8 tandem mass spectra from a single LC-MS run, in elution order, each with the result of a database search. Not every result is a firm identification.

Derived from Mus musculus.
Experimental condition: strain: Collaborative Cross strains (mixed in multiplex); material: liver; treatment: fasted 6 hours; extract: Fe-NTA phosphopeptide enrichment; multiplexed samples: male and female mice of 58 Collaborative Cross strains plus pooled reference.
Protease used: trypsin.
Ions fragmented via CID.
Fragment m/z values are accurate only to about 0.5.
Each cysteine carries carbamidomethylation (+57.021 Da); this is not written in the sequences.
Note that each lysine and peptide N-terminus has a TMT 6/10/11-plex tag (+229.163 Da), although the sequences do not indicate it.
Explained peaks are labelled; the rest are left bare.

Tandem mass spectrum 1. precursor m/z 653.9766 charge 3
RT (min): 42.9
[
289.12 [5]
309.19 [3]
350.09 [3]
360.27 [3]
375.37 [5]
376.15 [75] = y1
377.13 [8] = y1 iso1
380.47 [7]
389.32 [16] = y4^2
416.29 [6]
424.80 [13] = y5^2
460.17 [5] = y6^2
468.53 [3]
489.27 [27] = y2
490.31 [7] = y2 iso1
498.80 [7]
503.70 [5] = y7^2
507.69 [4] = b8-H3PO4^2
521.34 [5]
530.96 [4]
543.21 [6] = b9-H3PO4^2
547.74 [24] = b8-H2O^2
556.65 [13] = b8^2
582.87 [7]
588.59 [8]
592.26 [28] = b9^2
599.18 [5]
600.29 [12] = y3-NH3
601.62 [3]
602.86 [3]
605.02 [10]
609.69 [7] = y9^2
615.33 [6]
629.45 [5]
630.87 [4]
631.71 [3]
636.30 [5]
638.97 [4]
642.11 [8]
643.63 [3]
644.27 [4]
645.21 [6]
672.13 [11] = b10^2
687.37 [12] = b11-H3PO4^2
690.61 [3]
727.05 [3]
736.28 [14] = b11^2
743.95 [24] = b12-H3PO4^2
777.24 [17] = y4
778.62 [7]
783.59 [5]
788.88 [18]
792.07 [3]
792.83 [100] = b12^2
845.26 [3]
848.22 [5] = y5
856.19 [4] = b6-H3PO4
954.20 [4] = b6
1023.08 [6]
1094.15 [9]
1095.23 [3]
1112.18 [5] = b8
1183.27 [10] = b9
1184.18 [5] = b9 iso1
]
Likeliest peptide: ESES(ph)PDSAACQIK (likely) or ES(ph)ESPDSAACQIK (unlikely)
The site of the modification is ambiguous.

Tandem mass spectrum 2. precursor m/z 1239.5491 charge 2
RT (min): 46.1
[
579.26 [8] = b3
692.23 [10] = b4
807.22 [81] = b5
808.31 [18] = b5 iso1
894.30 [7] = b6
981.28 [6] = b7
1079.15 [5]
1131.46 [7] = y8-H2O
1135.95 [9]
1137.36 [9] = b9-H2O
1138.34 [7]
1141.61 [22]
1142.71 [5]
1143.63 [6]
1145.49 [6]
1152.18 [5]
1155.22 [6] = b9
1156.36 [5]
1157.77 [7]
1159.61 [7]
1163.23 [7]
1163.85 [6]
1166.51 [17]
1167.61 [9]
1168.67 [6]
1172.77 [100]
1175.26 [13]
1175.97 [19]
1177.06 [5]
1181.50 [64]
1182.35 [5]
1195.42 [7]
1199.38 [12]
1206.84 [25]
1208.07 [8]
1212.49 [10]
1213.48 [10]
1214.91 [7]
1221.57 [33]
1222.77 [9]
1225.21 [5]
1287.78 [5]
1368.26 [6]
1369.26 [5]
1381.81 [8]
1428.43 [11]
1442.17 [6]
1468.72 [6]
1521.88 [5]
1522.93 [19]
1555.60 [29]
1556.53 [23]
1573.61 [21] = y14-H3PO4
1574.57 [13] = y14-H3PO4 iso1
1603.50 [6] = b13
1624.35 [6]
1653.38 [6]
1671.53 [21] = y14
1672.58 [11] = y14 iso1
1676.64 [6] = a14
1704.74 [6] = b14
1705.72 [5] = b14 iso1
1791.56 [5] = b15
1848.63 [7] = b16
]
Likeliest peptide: DSFIDSSSSSSNCTSGSS(ph)K (possible) or DSFIDSSSSSSNCTSGS(ph)SK (unlikely) or DSFIDSSSSSSNCTS(ph)GSSK (unlikely)
The site of the modification is ambiguous.

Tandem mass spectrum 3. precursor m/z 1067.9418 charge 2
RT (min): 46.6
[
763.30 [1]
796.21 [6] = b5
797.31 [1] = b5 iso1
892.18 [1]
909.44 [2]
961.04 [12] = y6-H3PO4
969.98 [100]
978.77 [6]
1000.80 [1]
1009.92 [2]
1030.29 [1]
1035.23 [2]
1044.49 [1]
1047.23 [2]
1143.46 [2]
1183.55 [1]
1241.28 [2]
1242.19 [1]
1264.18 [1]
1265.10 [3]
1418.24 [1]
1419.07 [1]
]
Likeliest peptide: GAYCDLS(ph)S(ph)EEEEK (probable)
Mods: phosphorylation on S7 and phosphorylation on S8; Calculated mass: 2133.8620 Da; Precursor mass error: +3.3 ppm

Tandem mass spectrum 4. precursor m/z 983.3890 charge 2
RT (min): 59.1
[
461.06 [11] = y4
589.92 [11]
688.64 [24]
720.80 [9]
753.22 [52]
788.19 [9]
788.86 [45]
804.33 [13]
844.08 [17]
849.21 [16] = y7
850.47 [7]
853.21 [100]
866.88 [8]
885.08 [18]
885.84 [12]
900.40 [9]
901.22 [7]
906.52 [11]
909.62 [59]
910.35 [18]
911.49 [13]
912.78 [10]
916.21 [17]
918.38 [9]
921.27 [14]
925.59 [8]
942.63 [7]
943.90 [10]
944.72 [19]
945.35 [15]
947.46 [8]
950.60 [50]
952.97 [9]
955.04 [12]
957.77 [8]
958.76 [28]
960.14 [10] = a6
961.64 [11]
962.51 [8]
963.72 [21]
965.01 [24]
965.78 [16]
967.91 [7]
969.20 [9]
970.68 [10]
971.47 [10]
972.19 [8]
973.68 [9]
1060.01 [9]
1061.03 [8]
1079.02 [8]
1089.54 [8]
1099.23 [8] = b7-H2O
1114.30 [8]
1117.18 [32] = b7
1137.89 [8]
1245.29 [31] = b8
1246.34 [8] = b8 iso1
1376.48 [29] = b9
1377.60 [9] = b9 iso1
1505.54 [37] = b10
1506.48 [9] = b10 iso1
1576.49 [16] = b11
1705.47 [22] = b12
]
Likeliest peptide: SQCS(ph)DTEQMEAELE (likely) or S(ph)QCSDTEQMEAELE (unlikely)
The site of the modification is ambiguous.

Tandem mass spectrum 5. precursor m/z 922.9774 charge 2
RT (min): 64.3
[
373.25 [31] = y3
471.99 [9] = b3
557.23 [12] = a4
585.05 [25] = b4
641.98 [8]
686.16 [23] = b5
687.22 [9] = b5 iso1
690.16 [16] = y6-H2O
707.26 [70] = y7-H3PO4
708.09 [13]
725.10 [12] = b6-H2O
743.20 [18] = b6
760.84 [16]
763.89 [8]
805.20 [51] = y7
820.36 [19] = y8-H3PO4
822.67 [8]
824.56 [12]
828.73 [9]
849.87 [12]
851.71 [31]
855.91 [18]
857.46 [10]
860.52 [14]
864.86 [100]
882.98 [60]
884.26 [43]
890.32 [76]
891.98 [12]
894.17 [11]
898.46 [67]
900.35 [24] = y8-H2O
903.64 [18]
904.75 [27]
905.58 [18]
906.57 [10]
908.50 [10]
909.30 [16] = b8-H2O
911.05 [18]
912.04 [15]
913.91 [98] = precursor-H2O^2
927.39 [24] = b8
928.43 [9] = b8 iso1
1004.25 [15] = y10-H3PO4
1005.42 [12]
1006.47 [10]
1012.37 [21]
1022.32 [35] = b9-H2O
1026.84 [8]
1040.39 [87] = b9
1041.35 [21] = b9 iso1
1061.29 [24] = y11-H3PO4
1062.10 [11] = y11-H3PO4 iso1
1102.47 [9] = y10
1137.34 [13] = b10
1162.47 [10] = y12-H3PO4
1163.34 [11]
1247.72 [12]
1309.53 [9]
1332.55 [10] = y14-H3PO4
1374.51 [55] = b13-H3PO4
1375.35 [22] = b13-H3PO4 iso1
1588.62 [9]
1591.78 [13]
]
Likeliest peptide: GQGLTGPSLPPGT(ph)PTR (confident)
Mods: phosphorylation on T13; Calculated mass: 1843.9396 Da; Precursor mass error: +0.3 ppm

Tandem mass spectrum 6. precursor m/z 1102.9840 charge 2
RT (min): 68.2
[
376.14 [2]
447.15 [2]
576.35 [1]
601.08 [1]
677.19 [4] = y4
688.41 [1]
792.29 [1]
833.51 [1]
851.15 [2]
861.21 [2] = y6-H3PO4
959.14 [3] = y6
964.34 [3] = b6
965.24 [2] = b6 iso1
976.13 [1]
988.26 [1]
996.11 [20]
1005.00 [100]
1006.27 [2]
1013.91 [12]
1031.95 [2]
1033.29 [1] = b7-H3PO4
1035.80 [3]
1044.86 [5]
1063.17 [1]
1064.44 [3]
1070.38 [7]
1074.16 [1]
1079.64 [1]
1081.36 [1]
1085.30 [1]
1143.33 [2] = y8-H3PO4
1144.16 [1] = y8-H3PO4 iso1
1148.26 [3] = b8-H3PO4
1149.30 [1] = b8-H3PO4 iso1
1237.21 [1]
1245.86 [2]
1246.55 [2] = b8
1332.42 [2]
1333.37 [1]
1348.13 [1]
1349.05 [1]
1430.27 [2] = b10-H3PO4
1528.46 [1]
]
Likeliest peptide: FSHSYLS(ph)DS(ph)DTEAK (probable)
Mods: phosphorylation on S7 and phosphorylation on S9; Calculated mass: 2203.9482 Da; Precursor mass error: +2.4 ppm

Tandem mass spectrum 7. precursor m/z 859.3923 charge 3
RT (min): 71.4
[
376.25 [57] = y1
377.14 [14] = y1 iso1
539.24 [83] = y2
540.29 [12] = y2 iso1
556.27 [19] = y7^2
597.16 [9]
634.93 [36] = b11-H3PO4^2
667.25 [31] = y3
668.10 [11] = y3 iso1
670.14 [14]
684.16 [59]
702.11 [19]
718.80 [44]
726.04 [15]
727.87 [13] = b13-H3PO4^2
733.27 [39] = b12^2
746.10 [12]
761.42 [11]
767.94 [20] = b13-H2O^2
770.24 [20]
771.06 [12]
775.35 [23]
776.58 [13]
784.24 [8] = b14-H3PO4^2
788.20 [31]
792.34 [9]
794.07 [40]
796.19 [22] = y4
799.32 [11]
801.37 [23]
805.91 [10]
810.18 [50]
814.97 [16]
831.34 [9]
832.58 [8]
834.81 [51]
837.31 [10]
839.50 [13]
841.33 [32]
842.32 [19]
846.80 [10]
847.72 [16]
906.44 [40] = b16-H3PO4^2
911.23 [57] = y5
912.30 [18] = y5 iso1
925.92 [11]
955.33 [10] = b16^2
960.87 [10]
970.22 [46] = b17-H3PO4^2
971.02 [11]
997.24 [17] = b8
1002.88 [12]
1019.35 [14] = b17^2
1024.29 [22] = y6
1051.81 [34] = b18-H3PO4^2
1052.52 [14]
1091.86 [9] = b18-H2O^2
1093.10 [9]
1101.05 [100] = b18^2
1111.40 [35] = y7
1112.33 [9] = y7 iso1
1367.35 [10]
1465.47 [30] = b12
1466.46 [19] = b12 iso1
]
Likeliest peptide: TGS(ph)NISGASS(ph)DVSLDEQYK (unlikely) or TGSNIS(ph)GASS(ph)DVSLDEQYK (unlikely) or T(ph)GSNISGASS(ph)DVSLDEQYK (unlikely) or TGS(ph)NISGAS(ph)SDVSLDEQYK (unlikely)
The site of the modification is ambiguous.

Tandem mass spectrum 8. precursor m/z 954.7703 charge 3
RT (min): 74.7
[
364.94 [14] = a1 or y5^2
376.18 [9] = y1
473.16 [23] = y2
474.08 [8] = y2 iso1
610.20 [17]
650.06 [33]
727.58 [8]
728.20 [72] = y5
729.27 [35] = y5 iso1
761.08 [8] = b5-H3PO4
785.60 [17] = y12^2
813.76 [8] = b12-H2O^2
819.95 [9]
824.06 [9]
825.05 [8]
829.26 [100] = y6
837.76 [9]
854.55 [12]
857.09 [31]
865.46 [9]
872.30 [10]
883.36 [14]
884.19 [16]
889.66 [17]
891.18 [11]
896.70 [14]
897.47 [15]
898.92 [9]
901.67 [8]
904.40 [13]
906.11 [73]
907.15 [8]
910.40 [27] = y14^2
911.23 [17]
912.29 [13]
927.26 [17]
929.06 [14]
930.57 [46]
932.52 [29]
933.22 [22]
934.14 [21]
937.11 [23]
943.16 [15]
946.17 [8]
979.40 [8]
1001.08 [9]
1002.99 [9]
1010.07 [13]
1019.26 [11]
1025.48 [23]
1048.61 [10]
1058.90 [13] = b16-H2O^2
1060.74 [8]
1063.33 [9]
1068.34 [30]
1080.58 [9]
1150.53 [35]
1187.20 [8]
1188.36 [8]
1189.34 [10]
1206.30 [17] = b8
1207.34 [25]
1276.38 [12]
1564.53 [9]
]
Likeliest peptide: YTPTS(ph)PSYSPSS(ph)PEYTPASPK (unlikely) or YT(ph)PTSPSYSPSS(ph)PEYTPASPK (unlikely) or YTPTS(ph)PSYSPSSPEYT(ph)PASPK (unlikely) or YTPTS(ph)PSYSPS(ph)SPEYTPASPK (unlikely)
The site of the modification is ambiguous.